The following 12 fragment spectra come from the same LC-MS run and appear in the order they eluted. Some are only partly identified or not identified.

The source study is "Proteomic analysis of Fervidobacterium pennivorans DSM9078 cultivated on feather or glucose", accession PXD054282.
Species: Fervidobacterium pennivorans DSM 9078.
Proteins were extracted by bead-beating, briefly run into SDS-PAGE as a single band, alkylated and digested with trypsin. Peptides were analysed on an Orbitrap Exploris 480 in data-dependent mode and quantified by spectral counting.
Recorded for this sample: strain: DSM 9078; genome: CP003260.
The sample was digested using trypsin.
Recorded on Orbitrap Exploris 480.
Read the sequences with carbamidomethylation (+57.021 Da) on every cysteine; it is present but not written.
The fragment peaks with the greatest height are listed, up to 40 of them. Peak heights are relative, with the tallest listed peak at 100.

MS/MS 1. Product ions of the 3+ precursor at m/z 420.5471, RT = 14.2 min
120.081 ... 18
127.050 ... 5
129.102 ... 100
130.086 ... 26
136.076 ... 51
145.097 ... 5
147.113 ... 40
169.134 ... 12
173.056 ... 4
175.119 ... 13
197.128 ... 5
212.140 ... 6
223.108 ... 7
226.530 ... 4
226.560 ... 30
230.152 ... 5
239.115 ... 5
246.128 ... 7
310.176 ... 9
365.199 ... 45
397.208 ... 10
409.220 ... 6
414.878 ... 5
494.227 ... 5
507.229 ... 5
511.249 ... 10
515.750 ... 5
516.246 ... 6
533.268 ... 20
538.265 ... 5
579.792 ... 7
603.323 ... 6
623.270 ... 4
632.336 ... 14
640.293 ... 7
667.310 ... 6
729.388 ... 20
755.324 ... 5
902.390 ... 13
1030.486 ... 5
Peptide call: TKKFDENSYK, probability 99%
Modified residues: none
Mass error: +0.1 ppm
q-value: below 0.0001
Observed mass: 1258.619 Da
Ion assignments: 120.081: immonium F, 129.102: y1-H2O, 130.086: y1-NH3, 136.076: immonium Y, 147.113: y1, 212.140: b2-H2O, 230.152: b2, 310.176: y2, 397.208: y3, 414.878: precursor-NH3^3+, 494.227: y4-NH3, 507.229: y8-NH3^2+, 511.249: y4, 515.750: y8^2+, 579.792: y9^2+, 603.323: b5-NH3, 623.270: y5-NH3, 640.293: y5, 755.324: y6, 902.390: y7, 1030.486: y8

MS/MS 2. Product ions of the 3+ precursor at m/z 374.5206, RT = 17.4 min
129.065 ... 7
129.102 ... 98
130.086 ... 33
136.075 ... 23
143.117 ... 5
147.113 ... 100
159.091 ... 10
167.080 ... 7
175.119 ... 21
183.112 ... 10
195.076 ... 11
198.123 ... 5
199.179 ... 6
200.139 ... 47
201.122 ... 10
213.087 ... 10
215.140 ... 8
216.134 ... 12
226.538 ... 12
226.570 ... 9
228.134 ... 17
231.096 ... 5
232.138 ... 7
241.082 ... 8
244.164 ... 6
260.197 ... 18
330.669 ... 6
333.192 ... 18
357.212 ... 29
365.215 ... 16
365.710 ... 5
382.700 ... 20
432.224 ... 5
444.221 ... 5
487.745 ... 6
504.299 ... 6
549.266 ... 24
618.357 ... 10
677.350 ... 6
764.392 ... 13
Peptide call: EEVSKSEWK, probability 99%
Modified residues: none
Mass error: -0.1 ppm
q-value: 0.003
Observed mass: 1120.540 Da
Ion assignments: 129.102: y1-H2O, 130.086: y1-NH3, 147.113: y1, 159.091: immonium W, 231.096: a2, 241.082: b2-H2O, 333.192: y2, 382.700: y6^2+, 444.221: y3-H2O, 487.745: y8-H2O^2+, 549.266: y4, 764.392: y6

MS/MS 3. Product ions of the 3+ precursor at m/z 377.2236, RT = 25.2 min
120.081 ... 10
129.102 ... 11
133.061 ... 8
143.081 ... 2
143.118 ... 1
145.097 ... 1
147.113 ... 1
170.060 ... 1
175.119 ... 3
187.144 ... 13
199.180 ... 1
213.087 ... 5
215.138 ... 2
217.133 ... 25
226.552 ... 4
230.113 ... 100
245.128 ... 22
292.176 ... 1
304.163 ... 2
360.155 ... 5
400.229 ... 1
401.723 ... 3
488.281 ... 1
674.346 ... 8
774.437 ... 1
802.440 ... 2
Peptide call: TLIKGEAIER, probability 45%; TLLKGEAIER, probability 45%
Observed mass: 1128.649 Da
Ion assignments under the best match: 175.119: y1, 187.144: a2, 215.138: b2, 304.163: y2, 401.723: y7^2+, 488.281: y4, 674.346: y6, 802.440: y7

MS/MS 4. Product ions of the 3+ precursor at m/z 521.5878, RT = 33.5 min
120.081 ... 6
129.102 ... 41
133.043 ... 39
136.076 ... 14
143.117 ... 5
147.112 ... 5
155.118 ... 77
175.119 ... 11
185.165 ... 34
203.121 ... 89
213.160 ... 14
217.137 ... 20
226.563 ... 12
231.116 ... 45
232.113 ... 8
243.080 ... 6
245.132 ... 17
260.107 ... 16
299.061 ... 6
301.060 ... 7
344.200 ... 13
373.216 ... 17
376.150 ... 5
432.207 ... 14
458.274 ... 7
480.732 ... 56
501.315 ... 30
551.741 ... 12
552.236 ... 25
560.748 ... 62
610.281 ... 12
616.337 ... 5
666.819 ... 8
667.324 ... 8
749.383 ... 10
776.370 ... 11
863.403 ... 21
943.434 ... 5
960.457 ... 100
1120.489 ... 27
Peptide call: VMLVCPSCDKPTR, probability 99%
Modified residues: only the fixed ones
Mass error: +0.1 ppm
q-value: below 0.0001
Observed mass: 1561.742 Da
Ion assignments: 133.043: immonium C(cam), 175.119: y1, 185.165: internal LV-CO, 203.121: a2, 213.160: internal LV, 217.137: internal ML-CO, 231.116: b2, 232.113: internal VC-CO, 245.132: internal ML, 260.107: internal VC, 344.200: b3, 373.216: y3, 432.207: y7^2+, 480.732: y8^2+, 501.315: y4, 551.741: y9-H2O^2+, 552.236: y9-NH3^2+, 560.748: y9^2+, 610.281: y10^2+, 616.337: y5, 666.819: y11^2+, 667.324: y11^2+ M+1, 776.370: y6, 863.403: y7, 943.434: y8-NH3, 960.457: y8, 1120.489: y9

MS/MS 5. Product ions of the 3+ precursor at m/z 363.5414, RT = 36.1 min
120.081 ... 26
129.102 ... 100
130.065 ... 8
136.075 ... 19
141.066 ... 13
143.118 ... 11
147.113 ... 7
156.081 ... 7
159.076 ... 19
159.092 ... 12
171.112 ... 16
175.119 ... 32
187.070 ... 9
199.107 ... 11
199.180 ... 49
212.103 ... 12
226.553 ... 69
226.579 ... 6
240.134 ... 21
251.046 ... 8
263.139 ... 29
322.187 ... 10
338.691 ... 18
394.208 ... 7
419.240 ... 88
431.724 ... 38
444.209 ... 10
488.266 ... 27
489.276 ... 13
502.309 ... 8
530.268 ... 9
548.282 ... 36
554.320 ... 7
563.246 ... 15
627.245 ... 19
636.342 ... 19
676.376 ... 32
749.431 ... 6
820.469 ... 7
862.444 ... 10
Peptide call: LLGEKEPFR, probability 99%
Modified residues: none
Mass error: -0.2 ppm
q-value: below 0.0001
Observed mass: 1087.602 Da
Ion assignments: 120.081: immonium F, 143.118: internal LG-CO, 159.076: internal GE-CO, 171.112: internal LG, 175.119: y1, 187.070: internal GE, 199.180: a2, 322.187: y2, 338.691: y5^2+, 394.208: y6-H2O^2+, 419.240: y3, 431.724: y7^2+, 444.209: internal GEKE, 488.266: y8^2+, 530.268: y4-H2O, 548.282: y4, 676.376: y5, 862.444: y7

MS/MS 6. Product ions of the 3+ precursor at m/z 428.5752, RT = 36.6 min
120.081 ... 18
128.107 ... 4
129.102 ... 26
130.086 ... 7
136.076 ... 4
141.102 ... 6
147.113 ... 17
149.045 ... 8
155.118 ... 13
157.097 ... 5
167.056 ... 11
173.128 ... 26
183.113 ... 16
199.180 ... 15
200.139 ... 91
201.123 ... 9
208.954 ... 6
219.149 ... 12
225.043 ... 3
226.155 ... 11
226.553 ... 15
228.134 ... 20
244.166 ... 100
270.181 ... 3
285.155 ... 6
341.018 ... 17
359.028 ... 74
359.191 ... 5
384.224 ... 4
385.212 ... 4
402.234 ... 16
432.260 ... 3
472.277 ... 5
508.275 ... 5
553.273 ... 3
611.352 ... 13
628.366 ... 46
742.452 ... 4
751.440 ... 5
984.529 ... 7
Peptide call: VTVNTTHVWVK, probability 90%
Modified residues: none
Mass error: +0.3 ppm
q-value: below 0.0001
Observed mass: 1282.704 Da
Ion assignments: 129.102: y1-H2O, 130.086: y1-NH3, 147.113: y1, 173.128: a2, 183.113: b2-H2O, 201.123: b2, 432.260: y3, 984.529: y8
Probably co-isolated: NIGVIDPK, 2+, precursor 428.25. Ions: 228.134: b2, 244.166: y2, 285.155: b3, 359.191: y3, 384.224: b4, 472.277: y4, 628.366: y6

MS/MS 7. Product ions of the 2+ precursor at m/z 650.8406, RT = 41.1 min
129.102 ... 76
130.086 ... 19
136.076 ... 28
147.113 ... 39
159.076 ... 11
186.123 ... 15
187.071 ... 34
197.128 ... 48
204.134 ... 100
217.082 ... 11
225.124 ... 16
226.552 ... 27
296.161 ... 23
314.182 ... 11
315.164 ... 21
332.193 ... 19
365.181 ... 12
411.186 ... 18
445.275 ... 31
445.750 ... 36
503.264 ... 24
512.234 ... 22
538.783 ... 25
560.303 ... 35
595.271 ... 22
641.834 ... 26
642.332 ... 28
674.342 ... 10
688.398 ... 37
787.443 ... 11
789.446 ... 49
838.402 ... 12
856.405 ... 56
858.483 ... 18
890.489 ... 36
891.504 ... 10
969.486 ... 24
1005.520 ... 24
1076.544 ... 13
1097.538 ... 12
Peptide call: [Gln->pyro-Glu]-QIADTTKDLQGK, probability 99%
Modified residues: cyclisation to pyroglutamate on the N-terminus
Mass error: -0.3 ppm
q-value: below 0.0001
Observed mass: 1299.667 Da
Ion assignments: 129.102: y1-H2O, 130.086: y1-NH3, 147.113: y1, 159.076: internal AD-CO, 186.123: y2-H2O, 187.071: internal AD, 197.128: a2, 204.134: y2, 217.082: internal DT, 225.124: b2, 296.161: b3, 314.182: y3-H2O, 315.164: y3-NH3, 332.193: y3, 411.186: b4, 445.275: y4, 445.750: y8^2+, 503.264: y9^2+, 512.234: b5, 538.783: y10^2+, 560.303: y5, 595.271: b6-H2O, 641.834: precursor-H2O^2+, 642.332: precursor-NH3^2+, 688.398: y6, 789.446: y7, 856.405: b8, 890.489: y8, 969.486: b9, 1005.520: y9, 1097.538: b10

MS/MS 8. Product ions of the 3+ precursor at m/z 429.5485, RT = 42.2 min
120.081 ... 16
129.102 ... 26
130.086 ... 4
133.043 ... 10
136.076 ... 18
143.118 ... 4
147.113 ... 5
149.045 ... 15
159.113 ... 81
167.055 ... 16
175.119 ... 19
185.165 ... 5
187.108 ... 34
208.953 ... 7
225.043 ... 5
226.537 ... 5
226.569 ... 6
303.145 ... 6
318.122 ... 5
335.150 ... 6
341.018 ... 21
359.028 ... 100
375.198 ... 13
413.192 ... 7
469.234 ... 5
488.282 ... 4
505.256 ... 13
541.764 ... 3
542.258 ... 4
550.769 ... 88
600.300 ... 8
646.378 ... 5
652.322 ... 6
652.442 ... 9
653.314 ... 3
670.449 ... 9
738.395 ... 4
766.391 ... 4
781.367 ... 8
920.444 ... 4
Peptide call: SVYREFGICR, probability 99%
Modified residues: only the fixed ones
Mass error: -0.1 ppm
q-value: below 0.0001
Observed mass: 1285.624 Da
Ion assignments: 120.081: immonium F, 133.043: immonium C(cam), 136.076: immonium Y, 159.113: a2, 175.119: y1, 187.108: b2, 318.122: y2-NH3, 335.150: y2, 469.234: y7^2+, 505.256: y4, 541.764: y8-H2O^2+, 542.258: y8-NH3^2+, 550.769: y8^2+, 600.300: y9^2+, 652.322: y5, 781.367: y6, 920.444: y7-NH3

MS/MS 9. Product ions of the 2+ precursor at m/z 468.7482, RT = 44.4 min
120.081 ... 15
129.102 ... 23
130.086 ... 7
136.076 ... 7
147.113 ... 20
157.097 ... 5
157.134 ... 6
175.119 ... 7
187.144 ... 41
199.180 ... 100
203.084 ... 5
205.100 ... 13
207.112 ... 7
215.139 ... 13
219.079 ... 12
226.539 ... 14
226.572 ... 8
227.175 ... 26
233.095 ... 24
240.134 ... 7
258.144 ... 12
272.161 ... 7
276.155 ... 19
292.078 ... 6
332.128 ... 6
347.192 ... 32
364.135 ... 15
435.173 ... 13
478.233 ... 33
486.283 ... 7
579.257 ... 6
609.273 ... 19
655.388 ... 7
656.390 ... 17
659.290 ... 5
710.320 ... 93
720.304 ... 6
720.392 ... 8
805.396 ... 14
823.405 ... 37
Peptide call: ILTMMAEK, probability 99%
Modified residues: none
Mass error: -0.2 ppm
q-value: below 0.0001
Observed mass: 935.482 Da
Ion assignments: 129.102: y1-H2O, 130.086: y1-NH3, 147.113: y1, 187.144: internal LT-CO, 199.180: a2, 203.084: internal MA, 205.100: internal TM-CO, 215.139: internal LT, 227.175: b2, 233.095: internal TM, 258.144: y2-H2O, 276.155: y2, 332.128: internal MAE, 347.192: y3, 364.135: internal TMM, 435.173: internal TMMA, 478.233: y4, 609.273: y5, 710.320: y6, 805.396: y7-H2O, 823.405: y7

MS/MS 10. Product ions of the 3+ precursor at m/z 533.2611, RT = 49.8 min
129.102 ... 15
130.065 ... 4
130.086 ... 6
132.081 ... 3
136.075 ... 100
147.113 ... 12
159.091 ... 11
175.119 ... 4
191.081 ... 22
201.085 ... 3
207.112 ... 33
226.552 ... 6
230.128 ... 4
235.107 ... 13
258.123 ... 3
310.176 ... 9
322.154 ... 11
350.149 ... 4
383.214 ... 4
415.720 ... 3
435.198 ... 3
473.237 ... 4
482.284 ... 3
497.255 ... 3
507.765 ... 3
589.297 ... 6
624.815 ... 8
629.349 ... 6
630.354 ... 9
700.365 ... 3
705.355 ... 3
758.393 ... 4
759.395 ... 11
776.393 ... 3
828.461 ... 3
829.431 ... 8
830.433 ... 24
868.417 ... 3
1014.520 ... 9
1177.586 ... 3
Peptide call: YWAYGEKNIYYK, probability 99%
Modified residues: none
Mass error: +0.1 ppm
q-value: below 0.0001
Observed mass: 1596.761 Da
Ion assignments: 129.102: y1-H2O, 130.086: y1-NH3, 136.075: immonium Y, 147.113: y1, 159.091: immonium W, 207.112: internal AY-CO, 230.128: internal WA-CO, 235.107: internal AY, 258.123: internal WA, 310.176: y2, 322.154: a2, 350.149: b2, 473.237: y3, 507.765: y8^2+, 589.297: y9^2+, 624.815: y10^2+, 700.365: y5, 828.461: y6, 1014.520: y8, 1177.586: y9

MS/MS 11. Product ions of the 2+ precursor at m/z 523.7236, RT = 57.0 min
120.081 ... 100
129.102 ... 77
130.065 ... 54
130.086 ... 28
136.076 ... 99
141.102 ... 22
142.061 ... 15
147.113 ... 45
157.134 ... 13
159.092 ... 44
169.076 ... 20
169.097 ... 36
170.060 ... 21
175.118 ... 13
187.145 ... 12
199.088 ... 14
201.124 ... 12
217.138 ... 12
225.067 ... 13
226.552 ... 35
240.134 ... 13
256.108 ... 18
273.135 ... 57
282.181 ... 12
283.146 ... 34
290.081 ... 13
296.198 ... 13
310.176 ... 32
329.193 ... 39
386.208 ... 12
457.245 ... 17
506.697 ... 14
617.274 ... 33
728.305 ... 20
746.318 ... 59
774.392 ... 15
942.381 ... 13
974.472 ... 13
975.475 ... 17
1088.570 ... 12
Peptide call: NWECFYK, probability 99%
Modified residues: only the fixed ones
Mass error: -0.1 ppm
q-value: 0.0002
Observed mass: 1045.433 Da
Ion assignments: 120.081: immonium F, 129.102: y1-H2O, 130.086: y1-NH3, 136.076: immonium Y, 147.113: y1, 159.092: immonium W, 273.135: a2, 290.081: internal EC, 310.176: y2, 457.245: y3, 617.274: y4, 728.305: y5-H2O, 746.318: y5

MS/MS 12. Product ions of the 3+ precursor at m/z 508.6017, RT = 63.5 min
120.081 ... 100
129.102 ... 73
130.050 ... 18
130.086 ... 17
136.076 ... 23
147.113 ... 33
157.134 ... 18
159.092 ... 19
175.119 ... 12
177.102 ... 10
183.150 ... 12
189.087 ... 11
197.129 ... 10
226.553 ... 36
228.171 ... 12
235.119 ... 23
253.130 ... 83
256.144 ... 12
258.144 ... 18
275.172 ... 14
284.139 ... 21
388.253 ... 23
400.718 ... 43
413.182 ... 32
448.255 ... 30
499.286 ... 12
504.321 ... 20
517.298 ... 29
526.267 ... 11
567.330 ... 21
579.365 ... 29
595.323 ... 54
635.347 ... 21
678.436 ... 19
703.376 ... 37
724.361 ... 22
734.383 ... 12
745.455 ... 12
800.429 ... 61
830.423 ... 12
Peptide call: KYVGFEPWELQK, probability 99%
Modified residues: none
Mass error: +0.8 ppm
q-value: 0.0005
Observed mass: 1522.783 Da
Ion assignments: 120.081: immonium F, 129.102: y1-H2O, 130.086: y1-NH3, 136.076: immonium Y, 147.113: y1, 159.092: immonium W, 256.144: internal PW-CO, 258.144: y2-NH3, 275.172: y2, 284.139: internal PW, 388.253: y3, 400.718: y6^2+, 413.182: internal EPW, 448.255: b4, 499.286: y4-H2O, 517.298: y4, 526.267: internal PWEL, 567.330: a5, 595.323: b5, 703.376: y5, 724.361: b6, 800.429: y6